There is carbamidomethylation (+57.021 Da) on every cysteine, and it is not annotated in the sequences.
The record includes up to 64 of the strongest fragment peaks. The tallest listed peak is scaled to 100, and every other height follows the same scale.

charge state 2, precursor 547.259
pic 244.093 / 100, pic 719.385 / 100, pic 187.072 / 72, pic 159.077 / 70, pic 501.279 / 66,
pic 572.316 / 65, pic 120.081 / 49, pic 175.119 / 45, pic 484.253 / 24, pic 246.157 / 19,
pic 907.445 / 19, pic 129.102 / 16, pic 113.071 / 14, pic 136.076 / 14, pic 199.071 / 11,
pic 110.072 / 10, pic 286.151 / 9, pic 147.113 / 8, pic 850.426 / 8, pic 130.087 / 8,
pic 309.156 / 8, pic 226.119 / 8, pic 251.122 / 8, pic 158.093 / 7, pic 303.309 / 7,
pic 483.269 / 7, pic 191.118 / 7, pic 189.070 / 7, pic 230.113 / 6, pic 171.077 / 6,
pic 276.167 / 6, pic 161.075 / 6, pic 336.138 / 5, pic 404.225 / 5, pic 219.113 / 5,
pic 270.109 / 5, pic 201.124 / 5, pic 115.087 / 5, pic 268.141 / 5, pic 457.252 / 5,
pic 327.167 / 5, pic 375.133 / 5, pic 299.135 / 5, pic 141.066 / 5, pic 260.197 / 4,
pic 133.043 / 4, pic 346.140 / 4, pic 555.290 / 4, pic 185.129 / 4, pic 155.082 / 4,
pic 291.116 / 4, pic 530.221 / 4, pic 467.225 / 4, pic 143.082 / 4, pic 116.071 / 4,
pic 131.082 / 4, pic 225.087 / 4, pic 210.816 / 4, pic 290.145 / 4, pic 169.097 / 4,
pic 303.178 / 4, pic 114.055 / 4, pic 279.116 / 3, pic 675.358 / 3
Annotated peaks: 175.119 y1 +R, 303.178 y2 +Q, 404.225 y3 +T, 501.279 y4 +P, 572.316 y5 +A, 719.385 y6 +F, 850.426 y7 +M, 907.445 y8 +G, 187.072 b2 +DA, 244.093 b3 +G, 375.133 b4 +M, 158.093 y1-17, 286.151 y2-17, 483.269 y4-18, 484.253 y4-17, 555.290 y5-17, 159.077 a2, 161.075 internal-GM-28, 169.097 internal-AP, 189.070 internal-GM, 191.118 internal-FA-28, 219.113 internal-FA, 230.113 internal-TQ, 251.122 internal-MF-28, 279.116 internal-MF, 309.156 internal-PTQ-18, 327.167 internal-PTQ, 336.138 internal-GMF, 120.081 imm. F
Best candidate: DAGMFAPTQR, firm, 99%
Modified residues: none | Monoisotopic mass: 1092.5022 Da | Matched intensity: 76% | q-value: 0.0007 | Protein's organism: Mus musculus | Neutral mass: 1092.503 Da | Order taken from the database: D1-A2

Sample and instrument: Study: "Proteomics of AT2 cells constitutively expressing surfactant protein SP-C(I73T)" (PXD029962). Biological source: Mus musculus. The sample: strain: C57BL/6J; material: isolated lung alveolar type 2 cells; genotype: wild type (WT/CreERT). Peptides were produced with trypsin as the protease. Which instrument and fragmentation? Q Exactive HF and HCD.